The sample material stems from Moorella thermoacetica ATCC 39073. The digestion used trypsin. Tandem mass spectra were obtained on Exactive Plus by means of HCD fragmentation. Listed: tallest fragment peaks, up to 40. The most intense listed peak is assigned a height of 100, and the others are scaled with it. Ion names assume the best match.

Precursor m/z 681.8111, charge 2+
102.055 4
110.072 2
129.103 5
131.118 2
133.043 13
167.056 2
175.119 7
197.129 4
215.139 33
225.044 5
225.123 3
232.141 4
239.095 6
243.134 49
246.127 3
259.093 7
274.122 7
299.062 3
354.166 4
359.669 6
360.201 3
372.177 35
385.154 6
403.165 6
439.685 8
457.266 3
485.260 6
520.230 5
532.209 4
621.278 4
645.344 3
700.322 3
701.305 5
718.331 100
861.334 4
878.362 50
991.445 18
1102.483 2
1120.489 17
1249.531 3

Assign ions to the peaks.
- 102.055: immonium E
- 133.043: immonium C(cam)
- 175.119: y1
- 215.139: a2
- 225.123: b2-H2O
- 232.141: y2
- 243.134: b2
- 246.127: internal-LC[Carbamidomethyl]-CO
- 259.093: internal-EE
- 274.122: internal-LC[Carbamidomethyl]
- 354.166: b3-H2O
- 359.669: y6++
- 360.201: y3
- 372.177: b3
- 385.154: internal-ELC[Carbamidomethyl]-H2O
- 403.165: internal-ELC[Carbamidomethyl]
- 439.685: y7++
- 457.266: a4
- 485.260: b4
- 520.230: y4
- 532.209: internal-EELC[Carbamidomethyl]
- 621.278: y5
- 700.322: y6-H2O
- 701.305: y6-NH3
- 718.331: y6
- 861.334: y7-NH3
- 878.362: y7
- 991.445: y8
- 1102.483: y9-H2O
- 1120.489: y9
- 1249.531: y10

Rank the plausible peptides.
LEELC[Carbamidomethyl]PTC[Carbamidomethyl]QGR
How sure: very strong, 99%

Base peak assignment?
The peak at m/z 718.331 is the ion y6, which here means the last 6 residues (PTCQGR), charge 1+.